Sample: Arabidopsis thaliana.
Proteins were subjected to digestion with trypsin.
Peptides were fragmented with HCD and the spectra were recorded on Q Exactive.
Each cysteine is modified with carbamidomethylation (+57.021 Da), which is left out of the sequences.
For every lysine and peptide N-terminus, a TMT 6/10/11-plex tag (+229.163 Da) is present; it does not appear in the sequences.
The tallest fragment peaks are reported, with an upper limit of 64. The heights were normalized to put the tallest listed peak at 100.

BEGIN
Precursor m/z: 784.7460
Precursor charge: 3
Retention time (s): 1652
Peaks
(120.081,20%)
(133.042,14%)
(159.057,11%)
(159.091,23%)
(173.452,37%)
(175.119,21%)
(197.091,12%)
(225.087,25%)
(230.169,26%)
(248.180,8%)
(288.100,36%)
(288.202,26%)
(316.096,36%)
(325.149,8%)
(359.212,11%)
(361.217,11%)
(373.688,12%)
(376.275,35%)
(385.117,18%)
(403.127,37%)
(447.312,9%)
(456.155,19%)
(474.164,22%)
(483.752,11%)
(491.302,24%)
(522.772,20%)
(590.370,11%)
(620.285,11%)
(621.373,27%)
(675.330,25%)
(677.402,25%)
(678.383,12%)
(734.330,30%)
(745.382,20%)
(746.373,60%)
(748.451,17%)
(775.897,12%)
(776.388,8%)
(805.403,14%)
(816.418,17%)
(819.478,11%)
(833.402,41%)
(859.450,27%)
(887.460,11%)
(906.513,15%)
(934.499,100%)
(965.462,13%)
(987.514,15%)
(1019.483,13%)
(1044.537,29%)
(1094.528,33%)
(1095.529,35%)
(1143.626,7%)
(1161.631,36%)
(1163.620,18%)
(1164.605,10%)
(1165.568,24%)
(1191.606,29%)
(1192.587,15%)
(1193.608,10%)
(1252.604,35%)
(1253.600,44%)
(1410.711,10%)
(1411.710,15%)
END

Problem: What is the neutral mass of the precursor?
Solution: 2351.216 Da, found by subtracting 1.00728 from the m/z and multiplying the difference by 3.

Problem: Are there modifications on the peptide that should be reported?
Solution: Nope.

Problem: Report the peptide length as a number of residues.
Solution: Length: 19 residues.

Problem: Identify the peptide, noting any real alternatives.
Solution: EGMQALQGFPSASAASVDK
P(correct): 0.99

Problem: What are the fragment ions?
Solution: 120.081 [immonium F] | 230.169 [intact tag] | 359.212 [b1] | 376.275 [y1] | 491.302 [y2] | 590.370 [y3] | 675.330 [b4] | 677.402 [y4] | 746.373 [b5] | 748.451 [y5] | 819.478 [y6] | 859.450 [b6] | 906.513 [y7] | 987.514 [b7] | 1044.537 [b8] | 1143.626 [y10-18] | 1161.631 [y10] | 1191.606 [b9]
Probable second peptide in the scan: MGSDNVWCEGTAAGVDADLR/3 at m/z 785.03, with 175.119 [y1] | 288.202 [y2] | 734.330 [b5] | 745.382 [y7] | 816.418 [y8] | 833.402 [b6] | 887.460 [y9] | 1019.483 [b7]